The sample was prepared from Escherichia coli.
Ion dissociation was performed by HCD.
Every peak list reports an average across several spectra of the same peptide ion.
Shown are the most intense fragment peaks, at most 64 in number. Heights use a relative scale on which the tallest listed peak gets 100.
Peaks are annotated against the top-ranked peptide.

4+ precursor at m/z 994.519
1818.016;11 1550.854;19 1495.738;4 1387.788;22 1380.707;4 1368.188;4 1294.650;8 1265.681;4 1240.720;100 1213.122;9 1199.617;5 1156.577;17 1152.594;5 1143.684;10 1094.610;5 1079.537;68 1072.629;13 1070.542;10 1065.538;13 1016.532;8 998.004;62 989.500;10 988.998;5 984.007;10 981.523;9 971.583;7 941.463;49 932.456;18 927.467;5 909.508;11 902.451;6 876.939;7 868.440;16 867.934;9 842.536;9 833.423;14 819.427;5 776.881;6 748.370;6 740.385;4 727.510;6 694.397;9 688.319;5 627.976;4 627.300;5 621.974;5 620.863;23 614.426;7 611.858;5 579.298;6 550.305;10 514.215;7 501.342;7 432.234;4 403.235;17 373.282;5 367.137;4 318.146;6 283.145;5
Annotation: y3+ at 373.282, y4+ at 501.342, y5+ at 614.426, y6+ at 727.510, y7+ at 842.536, y8+ at 971.583, y9+ at 1072.629, y11+ at 1240.720, y11++ at 620.863, y12+ at 1387.788, y12++ at 694.397, y13+ at 1550.854, y16+ at 1818.016, y16++ at 909.508, b3+ at 367.137, b6+ at 688.319, b8+ at 902.451, b10+ at 1152.594, b11+ at 1265.681, b12+ at 1380.707, b13+ at 1495.738, b13++ at 748.370, b14++ at 776.881, b15++ at 833.423, b16++ at 876.939, b17++ at 941.463, b17+++ at 627.976, b18++ at 998.004, b19++ at 1079.537, b21++ at 1156.577, b22++ at 1213.122, b23++ at 1294.650, b24++ at 1368.188, y11-H2O++ at 611.858, b16-H2O++ at 867.934, b17-H2O++ at 932.456, b18-H2O++ at 988.998, YPG internal at 318.146, PATED internal at 514.215, PATEDI internal at 627.300, b16-H2O++ 13C at 868.440, b18-H2O++ 13C at 989.500
Rank 1: HNDAHLTLIHIDDGLSELYPGIYFPATEDILQLLK
Probability: 0.99
Chemical formula: C183H280N44O55 | Calculated monoisotopic mass: 3974.0466 Da | Matched intensity: 82% | Stretches of unproven order: H1-D3, A4-L6, T7-L8, I9-H10, P20-G21, P25-A26, L33-K35